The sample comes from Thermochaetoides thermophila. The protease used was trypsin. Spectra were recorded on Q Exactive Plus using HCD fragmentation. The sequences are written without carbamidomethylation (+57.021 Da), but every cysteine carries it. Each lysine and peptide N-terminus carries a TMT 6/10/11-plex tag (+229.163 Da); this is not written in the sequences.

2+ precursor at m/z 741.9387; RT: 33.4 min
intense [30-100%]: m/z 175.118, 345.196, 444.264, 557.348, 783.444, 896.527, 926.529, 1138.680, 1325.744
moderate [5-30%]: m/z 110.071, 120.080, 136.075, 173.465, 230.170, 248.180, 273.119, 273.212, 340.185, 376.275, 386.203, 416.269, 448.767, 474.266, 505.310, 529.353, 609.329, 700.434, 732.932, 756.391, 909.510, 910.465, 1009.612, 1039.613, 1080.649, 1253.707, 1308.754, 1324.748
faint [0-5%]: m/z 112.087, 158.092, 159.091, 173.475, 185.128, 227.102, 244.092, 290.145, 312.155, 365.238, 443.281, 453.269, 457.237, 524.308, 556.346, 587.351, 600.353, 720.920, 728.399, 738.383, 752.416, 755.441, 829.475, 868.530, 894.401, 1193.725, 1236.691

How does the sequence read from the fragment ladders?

The 2+ precursor at m/z 741.9387 corresponds to a neutral mass of 1481.863 Da.

y ions in order from the C-terminus, measured from water plus a proton (19.018):
y1 175.118: +156.100 = R
y2 290.145: +115.027 = D
y4 474.266: +184.121 = a mass that would fit A + L/I
y5 587.351: +113.085 = L/I
y6 700.434: +113.083 = L/I
y7 829.475: +129.041 = E
y8 926.529: +97.054 = P
y9 1039.613: +113.084 = L/I
y10 1138.680: +99.067 = V
Remaining mass between the last y ion and MH+: 344.19 = D with the terminal +229.16

The b series goes from the N-terminus, and its starting value is a proton (1.007):
b1 345.196: +344.189 = D with the terminal +229.16
b2 444.264: +99.068 = V
b3 557.348: +113.084 = L/I
b5 783.444: +226.096 = a mass that would fit E + P
b6 896.527: +113.083 = L/I
b7 1009.612: +113.085 = L/I
b8 1080.649: +71.037 = A
b9 1193.725: +113.076 = L/I
b10 1308.754: +115.029 = D
(MH+ - H2O) less the final b ion: 156.11 = R

The spectrum is assigned to DVIPELLALDR, calculated mass 1481.866 Da. Caveat: nothing in these steps tells L from I.

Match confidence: 99%
Labelled peaks: y1 +R = 175.118; y2 +D = 290.145; y4 +AL = 474.266; y5 +L = 587.351; y6 +L = 700.434; y7 +E = 829.475; y8 +P = 926.529; y9 +I = 1039.613; y10 +V = 1138.680; b1 +D = 345.196; b2 +V = 444.264; b3 +I = 557.348; b5 +PE = 783.444; b6 +L = 896.527; b7 +L = 1009.612; b8 +A = 1080.649; b9 +L = 1193.725; b10 +D = 1308.754; y1-NH3 = 158.092; y2-NH3 = 273.119; y3-NH3 = 386.203; y4-NH3 = 457.237; y8-NH3 = 909.510; a2 = 416.269; a3 = 529.353; a6 = 868.530; precursor-H2O++ = 732.932; internal LA = 185.128; internal PE = 227.102; internal IPE = 340.185; internal IPEL = 453.269; internal PELLA = 524.308; imm(R-NH3) = 112.087; whole tag = 230.170